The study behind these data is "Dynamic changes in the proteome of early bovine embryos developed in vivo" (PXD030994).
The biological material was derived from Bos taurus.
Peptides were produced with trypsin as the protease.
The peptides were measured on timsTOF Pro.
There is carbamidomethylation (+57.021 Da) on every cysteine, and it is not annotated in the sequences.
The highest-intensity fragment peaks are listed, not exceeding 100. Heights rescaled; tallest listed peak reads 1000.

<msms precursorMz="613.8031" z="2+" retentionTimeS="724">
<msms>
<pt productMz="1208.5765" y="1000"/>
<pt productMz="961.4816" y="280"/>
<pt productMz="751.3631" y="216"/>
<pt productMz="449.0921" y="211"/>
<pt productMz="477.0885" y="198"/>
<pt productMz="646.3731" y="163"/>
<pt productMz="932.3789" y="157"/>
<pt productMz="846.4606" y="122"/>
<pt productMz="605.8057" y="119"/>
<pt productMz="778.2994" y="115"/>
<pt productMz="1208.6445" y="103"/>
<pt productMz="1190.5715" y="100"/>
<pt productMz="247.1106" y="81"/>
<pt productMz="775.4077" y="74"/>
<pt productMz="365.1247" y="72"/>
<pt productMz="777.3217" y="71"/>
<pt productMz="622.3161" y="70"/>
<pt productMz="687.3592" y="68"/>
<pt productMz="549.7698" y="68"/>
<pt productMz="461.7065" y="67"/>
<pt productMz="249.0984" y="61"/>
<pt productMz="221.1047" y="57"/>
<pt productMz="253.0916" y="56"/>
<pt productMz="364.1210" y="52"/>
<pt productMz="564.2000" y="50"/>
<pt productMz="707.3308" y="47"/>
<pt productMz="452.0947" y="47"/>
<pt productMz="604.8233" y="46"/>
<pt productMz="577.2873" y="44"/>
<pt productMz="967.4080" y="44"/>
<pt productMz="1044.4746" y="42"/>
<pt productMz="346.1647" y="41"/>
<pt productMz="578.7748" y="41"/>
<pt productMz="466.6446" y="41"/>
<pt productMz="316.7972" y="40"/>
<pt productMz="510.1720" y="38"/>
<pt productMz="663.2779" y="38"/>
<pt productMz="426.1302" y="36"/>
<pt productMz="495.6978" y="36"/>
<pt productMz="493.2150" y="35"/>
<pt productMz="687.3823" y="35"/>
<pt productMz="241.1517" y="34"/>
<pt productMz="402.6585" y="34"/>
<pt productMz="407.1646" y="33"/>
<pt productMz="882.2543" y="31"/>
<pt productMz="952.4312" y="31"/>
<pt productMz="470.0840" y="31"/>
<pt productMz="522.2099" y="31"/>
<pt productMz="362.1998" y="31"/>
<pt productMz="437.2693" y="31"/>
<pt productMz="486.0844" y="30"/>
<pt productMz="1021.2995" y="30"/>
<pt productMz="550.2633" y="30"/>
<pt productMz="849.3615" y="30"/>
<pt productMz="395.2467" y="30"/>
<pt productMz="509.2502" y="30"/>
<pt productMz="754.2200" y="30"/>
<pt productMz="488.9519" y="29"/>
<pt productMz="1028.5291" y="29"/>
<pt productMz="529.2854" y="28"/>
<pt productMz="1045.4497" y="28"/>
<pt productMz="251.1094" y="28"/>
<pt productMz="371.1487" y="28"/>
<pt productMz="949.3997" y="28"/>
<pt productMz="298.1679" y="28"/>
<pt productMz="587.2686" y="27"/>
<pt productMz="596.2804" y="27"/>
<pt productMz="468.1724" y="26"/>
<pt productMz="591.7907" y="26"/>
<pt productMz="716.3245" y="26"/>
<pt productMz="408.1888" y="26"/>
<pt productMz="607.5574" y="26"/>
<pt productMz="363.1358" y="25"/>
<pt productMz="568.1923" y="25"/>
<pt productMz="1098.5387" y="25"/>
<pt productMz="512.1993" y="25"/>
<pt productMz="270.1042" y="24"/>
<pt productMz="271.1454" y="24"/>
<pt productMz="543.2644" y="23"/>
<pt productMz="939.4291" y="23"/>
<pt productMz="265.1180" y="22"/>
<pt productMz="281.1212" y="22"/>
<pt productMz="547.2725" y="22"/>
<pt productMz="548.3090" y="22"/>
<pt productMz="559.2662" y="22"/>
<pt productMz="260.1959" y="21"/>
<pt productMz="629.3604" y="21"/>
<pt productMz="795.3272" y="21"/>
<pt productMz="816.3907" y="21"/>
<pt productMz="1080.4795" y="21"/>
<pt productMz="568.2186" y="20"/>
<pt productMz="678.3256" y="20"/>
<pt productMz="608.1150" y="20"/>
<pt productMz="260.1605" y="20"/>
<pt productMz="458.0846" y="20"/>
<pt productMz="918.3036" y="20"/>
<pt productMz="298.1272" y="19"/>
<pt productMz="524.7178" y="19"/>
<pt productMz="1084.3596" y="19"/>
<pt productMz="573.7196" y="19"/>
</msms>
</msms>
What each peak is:
ion	m/z
y2+ +LK	260.1959
y6+	646.3731
y7+ +E	775.4077
y8+ +A	846.4606
y9+ +D	961.4816
y10+ +H	1098.5387
y10++	549.7698
b7+	795.3272
b9+ +AT	967.4080
b10+ +L	1080.4795
y6-NH3+	629.3604
b2-NH3+	249.0984
b3-H2O+	363.1358
b3-NH3+	364.1210
b5-NH3+	564.2000
b6-NH3+	663.2779
b7-H2O+	777.3217
b7-NH3+	778.2994
b9-H2O+	949.3997
Best candidate: QHDAEVDATLK
Estimated probability: 0.99
Alternative assignments: none in contention
Chemical formula: C51H83N15O20; Calculated mass: 1225.5939 Da; Bond coverage: 8 of 10; Protein match: Collagen alpha-1(II) chain (COL2A1, P02459); Location: 1250-1260; Protein's organism: Bos taurus; Precursor neutral mass: 1225.592 Da; Residues whose order the peaks leave open: V6-D7, A8-T9